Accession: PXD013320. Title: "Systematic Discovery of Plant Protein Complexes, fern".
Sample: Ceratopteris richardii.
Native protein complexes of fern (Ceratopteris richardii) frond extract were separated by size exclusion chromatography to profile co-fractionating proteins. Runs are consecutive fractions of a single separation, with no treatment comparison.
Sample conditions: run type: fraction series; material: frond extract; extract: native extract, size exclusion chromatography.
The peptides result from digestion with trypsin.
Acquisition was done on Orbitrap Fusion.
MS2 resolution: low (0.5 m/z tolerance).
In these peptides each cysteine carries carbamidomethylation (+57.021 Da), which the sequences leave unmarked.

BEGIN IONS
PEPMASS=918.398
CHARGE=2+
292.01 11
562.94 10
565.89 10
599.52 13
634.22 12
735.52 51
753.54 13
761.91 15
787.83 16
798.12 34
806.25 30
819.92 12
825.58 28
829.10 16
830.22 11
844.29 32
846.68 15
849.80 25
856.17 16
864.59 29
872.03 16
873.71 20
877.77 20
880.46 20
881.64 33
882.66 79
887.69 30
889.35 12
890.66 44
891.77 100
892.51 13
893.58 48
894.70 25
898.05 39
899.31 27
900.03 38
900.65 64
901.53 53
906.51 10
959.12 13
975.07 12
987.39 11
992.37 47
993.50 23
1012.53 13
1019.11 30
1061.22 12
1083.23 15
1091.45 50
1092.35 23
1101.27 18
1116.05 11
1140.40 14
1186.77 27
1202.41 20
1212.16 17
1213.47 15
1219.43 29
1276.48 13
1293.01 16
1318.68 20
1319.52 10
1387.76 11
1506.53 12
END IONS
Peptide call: DEEGSVQVDAATTNEDR
Conf.: 99%
Alternative assignments: none
Modifications: none; Chemical formula: C71H114N22O35; Intensity explained: 20%; Bonds covered: 7 of 16; Neutral mass: 1834.781 Da; Residues the ladder does not order: D1-S5, D9-A10, T13-R17
Peak annotations:
  634.22 y5
  806.25 y7
  844.29 b8
  992.37 y9
  993.50 y9 isotope
  1091.45 y10
  1092.35 y10 isotope
  1101.27 b11
  1202.41 b12
  1219.43 y11
  1318.68 y12
  1319.52 y12 isotope